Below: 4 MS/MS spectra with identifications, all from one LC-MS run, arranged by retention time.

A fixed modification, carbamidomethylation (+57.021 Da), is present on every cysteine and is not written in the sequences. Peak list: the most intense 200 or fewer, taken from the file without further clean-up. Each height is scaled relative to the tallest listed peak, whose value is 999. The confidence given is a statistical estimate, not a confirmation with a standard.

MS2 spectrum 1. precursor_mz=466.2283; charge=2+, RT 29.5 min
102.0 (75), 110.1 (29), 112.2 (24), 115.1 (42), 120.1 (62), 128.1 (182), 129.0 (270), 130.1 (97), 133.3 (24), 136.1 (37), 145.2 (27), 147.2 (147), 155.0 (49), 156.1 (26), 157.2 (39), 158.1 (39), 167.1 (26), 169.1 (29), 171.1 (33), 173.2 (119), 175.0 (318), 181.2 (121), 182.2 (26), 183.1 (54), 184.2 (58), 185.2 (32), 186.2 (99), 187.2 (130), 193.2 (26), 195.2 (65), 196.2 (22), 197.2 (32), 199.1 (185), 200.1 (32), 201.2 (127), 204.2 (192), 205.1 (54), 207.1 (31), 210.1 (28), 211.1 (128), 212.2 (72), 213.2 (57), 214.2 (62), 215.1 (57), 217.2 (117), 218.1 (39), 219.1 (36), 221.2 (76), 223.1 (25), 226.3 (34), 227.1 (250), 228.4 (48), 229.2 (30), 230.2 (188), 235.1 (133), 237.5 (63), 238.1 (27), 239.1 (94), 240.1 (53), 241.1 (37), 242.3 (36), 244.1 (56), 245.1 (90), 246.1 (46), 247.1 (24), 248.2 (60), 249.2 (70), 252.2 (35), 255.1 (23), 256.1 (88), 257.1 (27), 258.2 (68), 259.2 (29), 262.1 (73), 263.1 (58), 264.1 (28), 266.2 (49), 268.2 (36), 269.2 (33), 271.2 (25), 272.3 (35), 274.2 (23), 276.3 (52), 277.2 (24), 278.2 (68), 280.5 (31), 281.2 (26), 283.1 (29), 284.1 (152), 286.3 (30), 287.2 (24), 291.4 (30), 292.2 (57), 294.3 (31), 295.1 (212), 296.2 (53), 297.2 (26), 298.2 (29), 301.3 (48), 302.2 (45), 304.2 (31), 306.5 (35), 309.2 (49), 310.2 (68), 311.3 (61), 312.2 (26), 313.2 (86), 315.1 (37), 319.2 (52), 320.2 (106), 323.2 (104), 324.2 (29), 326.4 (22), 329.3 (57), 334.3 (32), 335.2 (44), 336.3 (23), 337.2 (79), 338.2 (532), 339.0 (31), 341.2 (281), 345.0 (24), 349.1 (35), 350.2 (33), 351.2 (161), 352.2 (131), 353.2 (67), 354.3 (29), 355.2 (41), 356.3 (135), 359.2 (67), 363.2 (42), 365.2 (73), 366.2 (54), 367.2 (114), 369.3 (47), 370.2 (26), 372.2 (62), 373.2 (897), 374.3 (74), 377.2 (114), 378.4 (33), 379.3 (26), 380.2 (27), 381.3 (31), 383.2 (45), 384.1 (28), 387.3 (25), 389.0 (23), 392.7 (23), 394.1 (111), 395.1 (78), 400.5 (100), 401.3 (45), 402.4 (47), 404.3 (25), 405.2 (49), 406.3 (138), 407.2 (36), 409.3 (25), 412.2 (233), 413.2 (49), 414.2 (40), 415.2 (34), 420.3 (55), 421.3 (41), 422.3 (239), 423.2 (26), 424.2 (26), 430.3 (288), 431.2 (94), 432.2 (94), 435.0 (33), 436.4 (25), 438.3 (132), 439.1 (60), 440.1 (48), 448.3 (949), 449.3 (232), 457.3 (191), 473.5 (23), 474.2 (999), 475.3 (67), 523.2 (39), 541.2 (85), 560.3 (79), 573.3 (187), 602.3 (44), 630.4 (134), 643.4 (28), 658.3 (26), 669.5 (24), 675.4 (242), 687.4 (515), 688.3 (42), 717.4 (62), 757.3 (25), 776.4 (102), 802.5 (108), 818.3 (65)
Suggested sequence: EDGGVTPTR, 99%
Matched intensity: 24% | Stretches of unproven order: P7-T8
Interpreted peaks: 175.0 -> y1+, 373.2 -> y3+, 474.2 -> y4+, 573.3 -> y5+, 630.4 -> y6+, 687.4 -> y7+, 802.5 -> y8+, 245.1 -> b2+, 757.3 -> b8+, 227.1 -> b2-H2O+, 284.1 -> b3-H2O+, 541.2 -> b6-H2O+, 102.0 -> a1+, 457.3 -> precursor-H2O++, 374.3 -> y3+ M+1, 475.3 -> y4+ M+1, 688.3 -> y7+ M+1

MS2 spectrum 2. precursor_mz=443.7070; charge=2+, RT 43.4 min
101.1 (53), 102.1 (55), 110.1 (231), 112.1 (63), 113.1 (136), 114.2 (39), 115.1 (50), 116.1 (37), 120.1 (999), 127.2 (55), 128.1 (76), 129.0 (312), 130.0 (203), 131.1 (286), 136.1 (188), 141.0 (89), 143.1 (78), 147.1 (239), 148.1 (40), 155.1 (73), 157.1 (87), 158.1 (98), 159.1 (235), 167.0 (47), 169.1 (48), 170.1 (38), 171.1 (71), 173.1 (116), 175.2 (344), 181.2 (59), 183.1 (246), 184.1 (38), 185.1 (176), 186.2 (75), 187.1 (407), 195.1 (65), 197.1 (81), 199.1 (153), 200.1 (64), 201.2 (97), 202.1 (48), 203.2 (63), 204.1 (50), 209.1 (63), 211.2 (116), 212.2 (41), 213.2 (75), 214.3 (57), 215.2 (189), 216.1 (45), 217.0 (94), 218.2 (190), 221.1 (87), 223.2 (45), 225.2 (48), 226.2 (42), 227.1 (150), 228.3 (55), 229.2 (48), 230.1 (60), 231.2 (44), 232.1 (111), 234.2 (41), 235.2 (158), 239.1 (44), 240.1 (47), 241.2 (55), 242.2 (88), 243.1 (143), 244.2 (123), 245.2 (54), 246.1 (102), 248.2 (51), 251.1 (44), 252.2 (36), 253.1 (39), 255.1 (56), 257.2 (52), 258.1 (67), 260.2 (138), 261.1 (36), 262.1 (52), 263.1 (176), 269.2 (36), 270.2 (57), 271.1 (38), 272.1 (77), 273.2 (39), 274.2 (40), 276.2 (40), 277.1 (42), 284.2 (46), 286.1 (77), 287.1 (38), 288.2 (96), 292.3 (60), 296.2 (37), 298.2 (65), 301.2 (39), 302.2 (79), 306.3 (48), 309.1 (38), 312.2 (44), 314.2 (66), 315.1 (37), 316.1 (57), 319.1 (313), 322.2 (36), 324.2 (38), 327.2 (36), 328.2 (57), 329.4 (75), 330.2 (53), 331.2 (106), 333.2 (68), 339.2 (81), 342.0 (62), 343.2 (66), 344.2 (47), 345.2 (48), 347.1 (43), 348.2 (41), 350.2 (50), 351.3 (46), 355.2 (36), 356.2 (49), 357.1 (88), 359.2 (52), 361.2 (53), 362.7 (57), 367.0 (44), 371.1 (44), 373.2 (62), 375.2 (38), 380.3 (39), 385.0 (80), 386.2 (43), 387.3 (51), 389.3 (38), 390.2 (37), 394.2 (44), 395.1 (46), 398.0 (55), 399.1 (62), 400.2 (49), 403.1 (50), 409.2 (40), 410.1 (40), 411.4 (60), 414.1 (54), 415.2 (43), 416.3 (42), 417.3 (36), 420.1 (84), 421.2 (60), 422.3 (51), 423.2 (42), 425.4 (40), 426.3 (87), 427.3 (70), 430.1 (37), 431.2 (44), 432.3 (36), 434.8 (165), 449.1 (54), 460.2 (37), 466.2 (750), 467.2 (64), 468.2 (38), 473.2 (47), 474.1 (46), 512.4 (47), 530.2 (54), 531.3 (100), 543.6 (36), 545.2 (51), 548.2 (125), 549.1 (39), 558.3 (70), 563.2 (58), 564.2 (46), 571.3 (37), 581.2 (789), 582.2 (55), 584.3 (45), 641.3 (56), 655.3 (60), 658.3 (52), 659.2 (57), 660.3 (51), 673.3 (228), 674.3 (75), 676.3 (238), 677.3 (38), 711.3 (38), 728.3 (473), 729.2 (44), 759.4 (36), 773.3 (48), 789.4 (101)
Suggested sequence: GTFDFSGR, 99%
Matched intensity: 28% | Stretches of unproven order: G1-T2
Interpreted peaks: 175.2 -> y1+, 232.1 -> y2+, 319.1 -> y3+, 466.2 -> y4+, 581.2 -> y5+, 728.3 -> y6+, 159.1 -> b2+, 655.3 -> b6+, 157.1 -> y1-H2O+, 158.1 -> y1-NH3+, 141.0 -> b2-H2O+, 288.2 -> b3-H2O+, 403.1 -> b4-H2O+, 131.1 -> a2+, 434.8 -> precursor-H2O++, 120.1 -> imm. F, 467.2 -> y4+ M+1, 582.2 -> y5+ M+1, 729.2 -> y6+ M+1

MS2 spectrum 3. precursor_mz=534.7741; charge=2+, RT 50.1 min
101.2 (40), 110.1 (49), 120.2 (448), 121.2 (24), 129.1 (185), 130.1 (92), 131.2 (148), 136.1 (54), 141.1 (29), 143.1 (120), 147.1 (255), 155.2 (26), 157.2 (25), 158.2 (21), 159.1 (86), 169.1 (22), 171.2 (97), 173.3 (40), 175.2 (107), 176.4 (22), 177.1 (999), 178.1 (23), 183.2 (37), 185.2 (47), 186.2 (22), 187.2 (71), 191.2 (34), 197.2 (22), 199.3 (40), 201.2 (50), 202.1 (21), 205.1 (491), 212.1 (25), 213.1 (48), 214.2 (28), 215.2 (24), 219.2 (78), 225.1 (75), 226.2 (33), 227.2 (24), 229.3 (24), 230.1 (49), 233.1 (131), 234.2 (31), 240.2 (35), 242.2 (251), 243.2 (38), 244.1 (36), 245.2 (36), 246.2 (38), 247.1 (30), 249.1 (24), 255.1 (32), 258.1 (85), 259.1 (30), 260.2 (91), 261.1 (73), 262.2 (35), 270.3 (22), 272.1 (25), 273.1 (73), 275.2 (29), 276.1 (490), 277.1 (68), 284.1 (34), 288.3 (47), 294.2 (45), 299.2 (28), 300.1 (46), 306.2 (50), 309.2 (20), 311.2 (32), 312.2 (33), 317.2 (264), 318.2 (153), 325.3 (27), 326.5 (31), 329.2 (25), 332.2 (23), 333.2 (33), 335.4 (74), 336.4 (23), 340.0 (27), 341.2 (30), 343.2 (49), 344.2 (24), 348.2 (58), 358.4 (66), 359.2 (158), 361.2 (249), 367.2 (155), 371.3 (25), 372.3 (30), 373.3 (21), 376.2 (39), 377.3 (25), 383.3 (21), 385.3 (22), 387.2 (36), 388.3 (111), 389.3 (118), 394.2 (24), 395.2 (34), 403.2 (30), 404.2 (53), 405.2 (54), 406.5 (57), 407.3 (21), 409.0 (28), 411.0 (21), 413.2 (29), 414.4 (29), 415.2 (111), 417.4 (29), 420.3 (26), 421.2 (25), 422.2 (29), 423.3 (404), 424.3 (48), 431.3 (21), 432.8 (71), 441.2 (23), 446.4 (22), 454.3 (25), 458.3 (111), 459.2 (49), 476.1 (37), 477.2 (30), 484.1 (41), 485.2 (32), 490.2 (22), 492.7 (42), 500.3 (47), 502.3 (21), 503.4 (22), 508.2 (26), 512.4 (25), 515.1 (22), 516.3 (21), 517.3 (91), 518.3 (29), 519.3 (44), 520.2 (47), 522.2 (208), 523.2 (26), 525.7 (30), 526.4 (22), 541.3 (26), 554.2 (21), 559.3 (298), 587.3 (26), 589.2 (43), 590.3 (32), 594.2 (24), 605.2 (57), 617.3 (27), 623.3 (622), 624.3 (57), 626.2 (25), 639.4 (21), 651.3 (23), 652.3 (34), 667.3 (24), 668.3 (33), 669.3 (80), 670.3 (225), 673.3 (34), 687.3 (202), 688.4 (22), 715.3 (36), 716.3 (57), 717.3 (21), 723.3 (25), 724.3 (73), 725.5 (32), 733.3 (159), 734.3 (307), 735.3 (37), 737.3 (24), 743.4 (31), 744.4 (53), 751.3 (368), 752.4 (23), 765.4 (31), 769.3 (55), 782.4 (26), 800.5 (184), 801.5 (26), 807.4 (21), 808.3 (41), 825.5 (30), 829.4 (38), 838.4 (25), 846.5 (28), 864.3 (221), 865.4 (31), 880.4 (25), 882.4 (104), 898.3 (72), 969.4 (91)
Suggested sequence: GFLQTVM(ox)EK, 99%
Matched intensity: 36% | Stretches of unproven order: G1-F2
Interpreted peaks: 147.1 -> y1+, 276.1 -> y2+, 423.3 -> y3+, 522.2 -> y4+, 623.3 -> y5+, 751.3 -> y6+, 864.3 -> y7+, 205.1 -> b2+, 318.2 -> b3+, 129.1 -> y1-H2O+, 258.1 -> y2-H2O+, 733.3 -> y6-H2O+, 300.1 -> b3-H2O+, 177.1 -> a2+, 120.2 -> imm. F, 424.3 -> y3+ M+1, 523.2 -> y4+ M+1, 624.3 -> y5+ M+1, 752.4 -> y6+ M+1, 865.4 -> y7+ M+1

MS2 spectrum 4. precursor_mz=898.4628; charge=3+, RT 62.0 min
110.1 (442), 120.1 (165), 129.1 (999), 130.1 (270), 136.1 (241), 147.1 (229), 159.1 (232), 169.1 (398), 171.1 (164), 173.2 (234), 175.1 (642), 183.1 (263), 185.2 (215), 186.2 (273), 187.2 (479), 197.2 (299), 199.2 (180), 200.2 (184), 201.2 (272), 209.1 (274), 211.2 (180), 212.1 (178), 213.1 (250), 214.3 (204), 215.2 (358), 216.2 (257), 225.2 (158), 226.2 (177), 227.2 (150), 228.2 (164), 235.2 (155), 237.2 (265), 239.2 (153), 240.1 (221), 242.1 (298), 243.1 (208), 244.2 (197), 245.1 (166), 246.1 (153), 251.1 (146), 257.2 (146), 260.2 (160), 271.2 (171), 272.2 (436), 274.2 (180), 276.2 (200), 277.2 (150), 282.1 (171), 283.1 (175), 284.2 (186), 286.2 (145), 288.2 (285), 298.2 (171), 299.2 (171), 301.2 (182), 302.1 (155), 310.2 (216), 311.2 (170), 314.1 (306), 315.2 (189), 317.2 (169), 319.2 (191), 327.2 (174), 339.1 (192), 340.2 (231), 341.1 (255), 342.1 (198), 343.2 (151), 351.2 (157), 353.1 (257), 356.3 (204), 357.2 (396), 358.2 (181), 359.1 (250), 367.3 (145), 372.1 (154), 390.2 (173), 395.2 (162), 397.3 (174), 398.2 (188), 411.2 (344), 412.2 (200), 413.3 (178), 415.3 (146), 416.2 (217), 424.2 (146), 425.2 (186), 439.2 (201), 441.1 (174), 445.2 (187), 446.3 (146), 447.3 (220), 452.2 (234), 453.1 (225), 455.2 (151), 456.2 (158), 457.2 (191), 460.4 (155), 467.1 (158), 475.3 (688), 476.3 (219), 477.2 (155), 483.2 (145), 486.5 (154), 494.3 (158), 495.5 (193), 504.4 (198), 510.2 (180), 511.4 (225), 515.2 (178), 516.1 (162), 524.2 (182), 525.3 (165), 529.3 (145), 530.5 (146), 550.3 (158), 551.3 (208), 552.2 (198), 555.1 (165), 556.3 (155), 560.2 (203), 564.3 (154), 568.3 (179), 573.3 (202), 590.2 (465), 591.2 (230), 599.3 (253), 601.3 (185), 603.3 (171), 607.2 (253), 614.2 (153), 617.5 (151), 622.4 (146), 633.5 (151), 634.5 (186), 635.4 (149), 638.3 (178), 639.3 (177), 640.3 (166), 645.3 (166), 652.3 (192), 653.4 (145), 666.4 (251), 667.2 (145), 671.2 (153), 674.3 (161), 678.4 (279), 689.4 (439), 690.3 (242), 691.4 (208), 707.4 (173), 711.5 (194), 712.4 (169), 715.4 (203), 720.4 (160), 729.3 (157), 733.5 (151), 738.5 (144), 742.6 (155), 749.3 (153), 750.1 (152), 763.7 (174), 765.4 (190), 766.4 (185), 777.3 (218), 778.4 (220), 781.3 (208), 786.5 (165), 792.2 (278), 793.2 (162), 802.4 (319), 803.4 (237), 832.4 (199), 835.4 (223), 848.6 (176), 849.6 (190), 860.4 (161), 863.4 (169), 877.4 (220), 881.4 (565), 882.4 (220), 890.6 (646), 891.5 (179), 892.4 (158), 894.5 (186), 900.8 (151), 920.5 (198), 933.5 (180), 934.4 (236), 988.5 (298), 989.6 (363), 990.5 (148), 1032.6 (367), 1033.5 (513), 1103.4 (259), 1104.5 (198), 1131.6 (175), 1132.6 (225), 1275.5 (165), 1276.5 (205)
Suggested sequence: KLPPDTPVAAQTSIGDNGEIVDSNVR, 99%
Matched intensity: 11% | Stretches of unproven order: K1-L2, P3-D5, P7-V8, A9-N17, G18-E19, S23-N24
Interpreted peaks: 175.1 -> y1+, 274.2 -> y2+, 475.3 -> y4+, 590.2 -> y5+, 689.4 -> y6+, 802.4 -> y7+, 988.5 -> y9+, 242.1 -> b2+, 551.3 -> b5+, 652.3 -> b6+, 848.6 -> b8+, 476.3 -> y4+ M+1, 591.2 -> y5+ M+1, 690.3 -> y6+ M+1

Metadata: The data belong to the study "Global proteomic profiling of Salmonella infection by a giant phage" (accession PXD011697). The sample was prepared from Salmonella phage SPN3US. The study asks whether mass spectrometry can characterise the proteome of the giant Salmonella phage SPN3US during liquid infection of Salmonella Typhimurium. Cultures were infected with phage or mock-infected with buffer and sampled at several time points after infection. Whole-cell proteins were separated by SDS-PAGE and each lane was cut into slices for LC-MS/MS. Sample conditions: material: cells; medium: M9CA medium with glucose. The sample was digested using trypsin. The spectra were recorded on Orbitrap Fusion Lumos. MS2 resolution: low (0.5 m/z tolerance).